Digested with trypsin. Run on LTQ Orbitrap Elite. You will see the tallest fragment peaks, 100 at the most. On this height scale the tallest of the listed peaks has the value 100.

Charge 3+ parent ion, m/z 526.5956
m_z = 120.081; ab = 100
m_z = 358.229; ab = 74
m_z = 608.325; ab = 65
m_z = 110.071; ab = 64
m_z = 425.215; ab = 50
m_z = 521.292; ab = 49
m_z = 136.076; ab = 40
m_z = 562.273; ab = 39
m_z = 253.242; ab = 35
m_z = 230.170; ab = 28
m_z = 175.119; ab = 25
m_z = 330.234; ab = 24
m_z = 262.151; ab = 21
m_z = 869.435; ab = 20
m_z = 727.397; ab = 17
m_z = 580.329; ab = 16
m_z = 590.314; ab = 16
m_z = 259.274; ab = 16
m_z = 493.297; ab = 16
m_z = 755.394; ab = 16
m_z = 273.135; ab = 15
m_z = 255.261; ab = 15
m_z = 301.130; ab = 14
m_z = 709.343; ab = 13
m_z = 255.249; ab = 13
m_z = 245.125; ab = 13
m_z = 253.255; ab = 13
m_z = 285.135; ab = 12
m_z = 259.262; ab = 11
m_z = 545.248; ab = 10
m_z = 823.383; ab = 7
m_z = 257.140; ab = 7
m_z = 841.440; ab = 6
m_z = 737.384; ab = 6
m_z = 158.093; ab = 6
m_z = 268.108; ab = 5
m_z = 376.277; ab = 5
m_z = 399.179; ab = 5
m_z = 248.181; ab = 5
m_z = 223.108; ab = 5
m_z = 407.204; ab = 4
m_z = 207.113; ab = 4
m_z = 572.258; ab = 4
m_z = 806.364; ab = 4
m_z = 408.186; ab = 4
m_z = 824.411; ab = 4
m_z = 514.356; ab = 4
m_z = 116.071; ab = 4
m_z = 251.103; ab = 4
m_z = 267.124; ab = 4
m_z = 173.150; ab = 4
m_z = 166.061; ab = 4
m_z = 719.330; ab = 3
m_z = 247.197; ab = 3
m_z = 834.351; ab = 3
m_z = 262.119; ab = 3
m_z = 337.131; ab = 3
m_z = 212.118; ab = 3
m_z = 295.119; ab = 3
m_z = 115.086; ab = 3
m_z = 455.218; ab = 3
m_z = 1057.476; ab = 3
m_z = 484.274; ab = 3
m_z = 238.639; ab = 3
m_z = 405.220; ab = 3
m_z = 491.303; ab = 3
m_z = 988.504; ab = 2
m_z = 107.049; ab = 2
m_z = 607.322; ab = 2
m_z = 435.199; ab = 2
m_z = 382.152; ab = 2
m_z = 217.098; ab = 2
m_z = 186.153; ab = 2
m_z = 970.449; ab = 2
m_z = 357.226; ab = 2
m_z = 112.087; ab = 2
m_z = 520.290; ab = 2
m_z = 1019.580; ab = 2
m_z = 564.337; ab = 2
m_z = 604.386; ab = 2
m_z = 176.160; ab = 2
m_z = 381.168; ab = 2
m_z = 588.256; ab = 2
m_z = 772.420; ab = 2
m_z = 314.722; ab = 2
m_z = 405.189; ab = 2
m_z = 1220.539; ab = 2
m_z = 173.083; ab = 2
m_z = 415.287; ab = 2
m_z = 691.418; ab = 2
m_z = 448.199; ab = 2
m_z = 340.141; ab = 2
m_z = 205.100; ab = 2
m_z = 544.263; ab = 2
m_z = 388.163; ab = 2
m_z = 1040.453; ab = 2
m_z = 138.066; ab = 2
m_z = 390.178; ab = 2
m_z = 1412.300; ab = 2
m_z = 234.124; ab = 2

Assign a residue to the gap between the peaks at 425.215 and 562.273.
Observed 137.058, residue mass 137.059, matched to histidine (H).

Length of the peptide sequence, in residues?
Residues: 10.

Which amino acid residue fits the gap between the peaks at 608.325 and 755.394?
Taking the difference yields 147.069, in agreement with phenylalanine (F), residue mass 147.068.

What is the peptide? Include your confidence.
(+229.16)-QYSFNFHYSR
Chance of being right: 0.99
Other candidates: none

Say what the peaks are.
m/z 175.119: y1
m/z 262.151: y2
m/z 425.215: y3
m/z 562.273: y4
m/z 709.343: y5
m/z 823.383: y6
m/z 970.449: y7
m/z 1057.476: y8
m/z 1220.539: y9
m/z 358.229: b1
m/z 521.292: b2
m/z 608.325: b3
m/z 755.394: b4
m/z 869.435: b5
m/z 158.093: y1-NH3
m/z 245.125: y2-NH3
m/z 407.204: y3-H2O
m/z 408.186: y3-NH3
m/z 544.263: y4-H2O
m/z 545.248: y4-NH3
m/z 806.364: y6-NH3
m/z 1040.453: y8-NH3
m/z 590.314: b3-H2O
m/z 737.384: b4-H2O
m/z 330.234: a1
m/z 493.297: a2
m/z 580.329: a3
m/z 727.397: a4
m/z 841.440: a5
m/z 223.108: internal-YS-CO
m/z 234.124: internal-FN-CO
m/z 251.103: internal-YS
m/z 257.140: internal-FH-CO
m/z 262.119: internal-FN
m/z 273.135: internal-HY-CO
m/z 285.135: internal-FH
m/z 301.130: internal-HY
m/z 388.163: internal-HYS
m/z 399.179: internal-NFH
m/z 448.199: internal-FHY
m/z 110.071: Imm-H
m/z 112.087: Imm-R-NH3
m/z 120.081: Imm-F
m/z 136.076: Imm-Y
m/z 230.170: intact tag